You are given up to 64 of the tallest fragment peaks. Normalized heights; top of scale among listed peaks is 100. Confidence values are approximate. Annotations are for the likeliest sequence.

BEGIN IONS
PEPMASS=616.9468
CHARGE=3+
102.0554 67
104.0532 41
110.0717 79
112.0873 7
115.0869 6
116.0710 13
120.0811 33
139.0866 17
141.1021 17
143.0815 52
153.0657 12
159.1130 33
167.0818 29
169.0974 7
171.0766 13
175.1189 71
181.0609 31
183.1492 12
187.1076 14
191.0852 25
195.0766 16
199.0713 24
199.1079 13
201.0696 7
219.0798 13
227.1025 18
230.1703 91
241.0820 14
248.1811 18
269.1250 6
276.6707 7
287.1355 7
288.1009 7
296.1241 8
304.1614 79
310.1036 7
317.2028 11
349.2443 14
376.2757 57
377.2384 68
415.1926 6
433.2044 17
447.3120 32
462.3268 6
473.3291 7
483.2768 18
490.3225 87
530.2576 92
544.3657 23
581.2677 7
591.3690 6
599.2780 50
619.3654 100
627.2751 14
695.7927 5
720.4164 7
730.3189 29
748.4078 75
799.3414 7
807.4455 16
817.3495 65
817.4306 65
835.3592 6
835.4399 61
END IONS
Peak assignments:
E immonium	102.0554
M immonium	104.0532
R-17 immonium	112.0873
F immonium	120.0811
internal SV-28	159.1130
internal SV-18	169.0974
y1	175.1189
internal SV	187.1076
internal SM-28	191.0852
internal PE-28	199.1079
internal SM-18	201.0696
internal SM	219.0798
internal PE	227.1025
intact tag	230.1703
y2-17	287.1355
y2	304.1614
a1	349.2443
b1	377.2384
y3-18	415.1926
y3	433.2044
a2	462.3268
b2	490.3225
y4	530.2576
a3	591.3690
y5-98	599.2780
b3	619.3654
a4	720.4164
y6-98	730.3189
b4	748.4078
a5	807.4455
y7-98	817.3495
b5-18	817.4306
b5	835.4399
Candidate: (+229.16)-FLEESVSMS(+79.97)PEER (confidence 0.99)
Modifications: a TMT 6/10/11-plex tag on the N-terminus and phosphorylation on S9
Backbone bonds with an ion: 9 of 12
Protein's organism: Homo sapiens

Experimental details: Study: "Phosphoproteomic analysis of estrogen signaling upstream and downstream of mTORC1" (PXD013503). The sample was sourced from Homo sapiens. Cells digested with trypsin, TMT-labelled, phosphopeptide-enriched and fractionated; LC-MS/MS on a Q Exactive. Experimental condition: strain: MCF-7; material: cells; mixed conditions: estrogen; estrogen plus rapamycin. Acquired on Q Exactive.